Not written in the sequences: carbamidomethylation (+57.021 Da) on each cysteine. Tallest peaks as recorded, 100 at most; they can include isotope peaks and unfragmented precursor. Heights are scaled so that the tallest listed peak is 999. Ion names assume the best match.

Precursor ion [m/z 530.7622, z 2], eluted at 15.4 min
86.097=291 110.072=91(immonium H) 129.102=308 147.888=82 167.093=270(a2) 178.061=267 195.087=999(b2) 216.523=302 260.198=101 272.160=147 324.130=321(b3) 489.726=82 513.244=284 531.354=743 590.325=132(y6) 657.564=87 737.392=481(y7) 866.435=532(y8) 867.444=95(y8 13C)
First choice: GHEFGTVTGR
Confidence: fairly confident
Modified residues: none
Formula: C45H69N15O15
Calculated monoisotopic mass: 1059.5098 Da
Error: +0.1 ppm
Matched intensity: 52%
Bond coverage: 3 of 9
Order taken from the database: G1-H2, G5-R10

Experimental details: Biofilms were scraped from the walls of a nuclear facility storage pool at four locations. Each sample was analysed once by metaproteomics to identify taxa and compare the functions of the two main genera. Sample details: organism: biofilm bacterial community (Sphingomonas, Caulobacter, Acidovorax); material: biofilm scraped from pool wall; setting: storage pool for radioactive materials in a nuclear facility. The peptides come from proteins digested with trypsin. Spectra were acquired on Q Exactive HF.